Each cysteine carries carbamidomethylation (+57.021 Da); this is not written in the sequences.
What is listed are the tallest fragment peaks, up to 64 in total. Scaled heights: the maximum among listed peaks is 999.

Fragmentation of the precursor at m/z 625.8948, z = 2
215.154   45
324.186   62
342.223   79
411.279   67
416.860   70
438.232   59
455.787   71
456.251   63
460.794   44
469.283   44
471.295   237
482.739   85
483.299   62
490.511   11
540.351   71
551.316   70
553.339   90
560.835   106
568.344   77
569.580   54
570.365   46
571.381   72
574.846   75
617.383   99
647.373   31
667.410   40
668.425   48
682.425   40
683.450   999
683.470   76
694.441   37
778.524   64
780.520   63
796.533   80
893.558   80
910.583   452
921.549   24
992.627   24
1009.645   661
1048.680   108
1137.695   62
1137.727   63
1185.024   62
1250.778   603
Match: LQVNILVKPAR
How sure: almost certain
Molecular formula: C57H103N17O14
Explained intensity: 74%
Backbone bonds with an ion: 7 of 10
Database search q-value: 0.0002
Protein: Platelet glycoprotein 4 (Cd36, Q08857)
Measured neutral mass: 1249.775 Da
Order not fixed by the main ion series: K8-R11
Fragment matches: 324.186 b3-NH3, 342.223 y6^2, 438.232 b4-NH3, 455.787 y8^2, 471.295 y4, 551.316 b5-NH3, 553.339 y5-NH3, 560.835 y10-NH3^2, 568.344 b5, 570.365 y5, 617.383 parent-NH3^2, 683.450 y6, 796.533 y7, 893.558 y8-NH3, 910.583 y8, 992.627 y9-NH3, 1009.645 y9, 1137.695 y10, 1250.778 parent

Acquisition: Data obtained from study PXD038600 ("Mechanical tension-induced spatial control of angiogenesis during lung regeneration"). Biological source: Mus musculus. The study asks how altered mechanical forces after unilateral pneumonectomy spatially control blood vessel formation during mouse lung regrowth. Extracellular matrix was isolated from proximal and peripheral lung regions of sham-operated and pneumonectomy-treated mice (three each) and profiled by proteomics. Conditions of this sample: strain: C57BL/6; material: lung; extract: extracellular matrix. Proteolysis was carried out with trypsin. For these measurements the instrument was Q Exactive HF.